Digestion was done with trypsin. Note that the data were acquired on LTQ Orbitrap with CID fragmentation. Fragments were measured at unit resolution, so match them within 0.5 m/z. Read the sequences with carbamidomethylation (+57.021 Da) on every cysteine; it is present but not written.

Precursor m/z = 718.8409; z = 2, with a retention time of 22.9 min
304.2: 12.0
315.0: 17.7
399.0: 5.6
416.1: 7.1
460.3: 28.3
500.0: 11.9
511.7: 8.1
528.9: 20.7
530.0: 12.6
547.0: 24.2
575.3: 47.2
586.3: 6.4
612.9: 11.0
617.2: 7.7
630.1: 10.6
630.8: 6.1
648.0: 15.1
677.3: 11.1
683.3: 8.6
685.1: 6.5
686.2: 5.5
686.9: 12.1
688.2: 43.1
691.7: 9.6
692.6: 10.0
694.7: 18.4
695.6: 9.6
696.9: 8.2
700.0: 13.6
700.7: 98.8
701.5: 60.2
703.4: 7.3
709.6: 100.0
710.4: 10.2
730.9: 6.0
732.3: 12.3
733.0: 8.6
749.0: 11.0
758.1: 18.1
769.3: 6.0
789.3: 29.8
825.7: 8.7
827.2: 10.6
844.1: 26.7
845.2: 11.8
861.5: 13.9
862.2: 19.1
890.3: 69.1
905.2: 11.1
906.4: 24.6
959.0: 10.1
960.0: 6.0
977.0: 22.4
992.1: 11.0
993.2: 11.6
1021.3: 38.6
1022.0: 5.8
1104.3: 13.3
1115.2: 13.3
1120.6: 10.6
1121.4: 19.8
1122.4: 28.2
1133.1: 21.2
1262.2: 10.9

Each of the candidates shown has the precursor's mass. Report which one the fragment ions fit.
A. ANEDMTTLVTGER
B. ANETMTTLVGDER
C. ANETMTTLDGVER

Best fit: C

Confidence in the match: 99%
What each peak is:
- y2, 304.2
- b3, 315.0
- b4-NH3, 399.0
- b4, 416.1
- y4, 460.3
- b5-H2O, 528.9
- b5, 547.0
- y5, 575.3
- y11-H2O^2, 617.2
- b6-H2O, 630.1
- b6, 648.0
- y12^2, 683.3
- y6, 688.2
- precursor-H2O^2, 709.6
- b7, 749.0
- y7, 789.3
- b8-H2O, 844.1
- b8, 862.2
- y8, 890.3
- y9, 1021.3
- y10-H2O, 1104.3
- y10, 1122.4
- b12, 1262.2